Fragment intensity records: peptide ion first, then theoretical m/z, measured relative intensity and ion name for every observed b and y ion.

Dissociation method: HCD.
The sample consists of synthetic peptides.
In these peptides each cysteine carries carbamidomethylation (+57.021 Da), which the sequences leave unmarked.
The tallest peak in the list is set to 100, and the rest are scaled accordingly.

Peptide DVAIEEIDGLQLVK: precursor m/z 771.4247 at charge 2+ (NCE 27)
147.11 15 y1
215.10 40 b2
246.18 8 y2
286.14 100 b3
359.27 9 y3
399.22 20 b4
443.27 1 y8++
487.32 10 y4
507.80 1 y9++
528.27 9 b5
572.32 1 y10++
600.41 2 y5
628.86 4 y11++
657.31 12 b6
657.43 20 y6
664.38 1 y12++
770.39 4 b7
772.46 32 y7
885.54 21 y8
942.44 2 b9
1014.58 31 y9
1055.53 2 b10
1143.63 61 y10
1183.58 1 b11
1256.71 13 y11
1296.67 2 b12
1327.75 8 y12
1395.74 1 b13

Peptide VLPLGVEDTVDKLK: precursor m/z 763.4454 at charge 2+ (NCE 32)
147.11 8 y1
213.16 10 b2
260.20 6 y2
310.21 5 b3
388.29 5 y3
503.32 2 y4
552.30 9 y10++
608.84 6 y11++
657.37 100 y12++
703.43 5 y6
713.91 6 y13++
818.46 5 y7
947.50 14 y8
1046.57 2 y9
1103.59 31 y10
1216.68 8 y11
1313.73 14 y12

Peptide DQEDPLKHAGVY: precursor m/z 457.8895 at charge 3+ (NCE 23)
182.08 99 y1
244.09 39 b2
373.14 7 b3
442.75 81 y8++
488.16 9 b4
500.27 20 y9++
546.26 29 b10++
546.27 29 y5
564.79 100 y10++
595.79 33 b11++
628.82 7 y11++
674.36 10 y6

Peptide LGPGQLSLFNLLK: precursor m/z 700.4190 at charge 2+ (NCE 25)
147.11 7 y1
171.11 3 b2
260.20 8 y2
268.17 3 b3
325.19 3 b4
453.25 7 b5
487.32 3 y4
566.33 8 b6
615.37 100 y11++
634.39 7 y5
643.88 33 y12++
747.48 3 y6
834.51 25 y7
947.59 14 y8
1132.67 5 y10

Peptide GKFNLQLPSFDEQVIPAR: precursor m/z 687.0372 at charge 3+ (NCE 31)
172.11 4 y3++
175.12 20 y1
186.12 8 b2
228.65 1 y4++
246.16 3 y2
342.21 1 y6++
343.21 100 y3
344.69 2 b6++
401.23 1 b7++
456.29 79 y4
555.36 73 y5
560.32 8 b5
566.81 1 b10++
581.30 1 y10++
624.32 2 b11++
629.82 18 y11++
683.42 36 y6
686.37 2 y12++
688.38 14 b6
688.85 2 b12++
752.88 2 b13++
801.46 35 b7
812.46 18 y7
907.48 2 b16++
927.49 21 y8
937.49 1 y16++
985.55 6 b9
1074.56 9 y9
1132.61 4 b10
1161.59 10 y10
1247.64 6 b11
1258.64 10 y11
1376.68 3 b12
1504.74 2 b13

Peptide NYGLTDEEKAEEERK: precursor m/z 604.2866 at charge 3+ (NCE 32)
147.11 1 y1
278.11 18 b2
281.15 1 y4++
303.21 4 y2
335.14 10 b3
381.19 1 y6++
432.26 6 y3
445.24 2 y7++
448.22 1 b4
509.76 4 y8++
549.27 1 b5
561.30 5 y4
574.28 7 y9++
631.80 12 y10++
682.32 39 y11++
690.34 8 y5
738.86 12 y12++
761.38 16 y6
767.37 100 y13++
832.87 1 b14++
848.90 6 y14++
889.47 6 y7
1018.52 4 y8
1147.56 2 y9
1262.59 2 y10
1363.63 1 y11

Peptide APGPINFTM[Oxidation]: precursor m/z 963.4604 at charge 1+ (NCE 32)
166.05 48 y1
169.10 22 b2
226.12 20 b3
267.10 65 y2
323.17 21 b4
414.17 16 y3
436.26 100 b5
528.21 30 y4
550.30 64 b6
697.37 62 b7
738.35 40 y6
795.37 41 y7
798.41 32 b8
892.42 65 y8

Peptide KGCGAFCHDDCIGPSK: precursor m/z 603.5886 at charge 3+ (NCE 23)
147.11 18 y1
331.20 13 y3
346.15 5 b3
388.22 16 y4
459.69 27 b8++
514.73 20 y9++
517.20 31 b9++
574.72 24 b10++
654.73 8 b11++
661.33 12 y6
711.27 20 b12++
739.78 27 b13++
776.36 20 y7
781.31 15 b7
831.83 8 b15++
840.83 100 y15++
891.39 21 y8

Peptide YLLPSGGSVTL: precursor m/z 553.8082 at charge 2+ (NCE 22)
132.10 100 y1
233.15 80 y2
277.15 62 b2
390.24 28 b3
717.38 78 y8
874.47 28 b9
975.51 43 b10

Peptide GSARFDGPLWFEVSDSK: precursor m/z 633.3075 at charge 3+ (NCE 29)
147.11 7 y1
234.14 26 y2
346.16 2 b7++
349.17 7 y3
372.20 3 b4
394.69 18 b8++
406.20 9 y7++
436.20 30 y4
451.23 5 b9++
499.23 9 y8++
519.27 3 b5
535.27 43 y5
544.27 25 b10++
604.30 2 y10++
617.80 7 b11++
634.29 21 b6
664.31 64 y6
682.33 3 b12++
691.32 38 b7
811.38 100 y7
877.43 3 y15++
901.45 99 b9
997.46 45 y8
1087.53 28 b10
1110.55 8 y9

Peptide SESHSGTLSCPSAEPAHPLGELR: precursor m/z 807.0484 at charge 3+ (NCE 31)
175.12 14 y1
217.08 7 b2
288.20 28 y2
411.24 18 y7++
441.17 13 b4
474.27 7 y4
495.28 45 y9++
528.20 12 b5
587.35 5 y5
595.32 5 y11++
684.40 100 y6
686.27 9 b7
687.36 25 y13++
767.38 8 y14++
799.36 13 b8
810.89 8 y15++
821.46 11 y7
868.37 20 b17++
886.39 10 b9
892.50 9 y8
946.47 9 y18++
989.55 70 y9
989.99 11 y19++
1046.42 12 b10
1066.47 7 b21++
1118.60 12 y10
1189.63 7 y11
1276.66 7 y12
1373.72 12 y13
1430.59 10 b14

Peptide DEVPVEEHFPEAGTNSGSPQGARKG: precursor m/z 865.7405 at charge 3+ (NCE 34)
204.13 2 y2
245.08 100 b2
344.15 5 b3
357.21 17 y7++
360.24 3 y3
400.72 3 y8++
429.23 1 y9++
431.27 1 y4
441.20 2 b4
472.75 2 y10++
488.29 13 y5
529.77 2 y11++
580.29 2 y12++
608.81 1 y13++
616.35 5 y6
644.32 3 y14++
708.84 1 y15++
713.41 41 y7
757.37 10 y16++
798.35 2 b7
800.44 8 y8
830.91 5 y17++
857.46 17 y9
899.43 4 y18++
935.41 2 b8
944.49 13 y10
963.96 1 y19++
1028.48 3 y20++
1058.53 9 y11
1078.01 2 y21++
1082.48 1 b9
1118.49 2 b22++
1126.54 13 y22++
1159.58 2 y12
1216.60 5 y13
1287.64 4 y14
1513.74 8 y16

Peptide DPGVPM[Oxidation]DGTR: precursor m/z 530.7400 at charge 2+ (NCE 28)
175.12 1 y1
213.09 13 b2
270.11 40 b3
333.19 4 y3
346.66 15 y6++
369.18 24 b4
396.19 1 y7++
448.22 1 y4
473.23 7 y9++
595.25 1 y5
692.30 100 y6
791.37 2 y7

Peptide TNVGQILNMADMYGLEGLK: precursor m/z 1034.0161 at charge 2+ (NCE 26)
147.11 15 y1
216.10 77 b2
500.25 40 b5
559.34 31 y5
613.33 40 b6
616.37 47 y6
779.43 31 y7
910.47 42 y8
1025.50 69 y9
1096.53 87 y10
1227.57 46 y11
1341.62 100 y12
1454.70 99 y13
1567.79 38 y14
1752.87 39 y16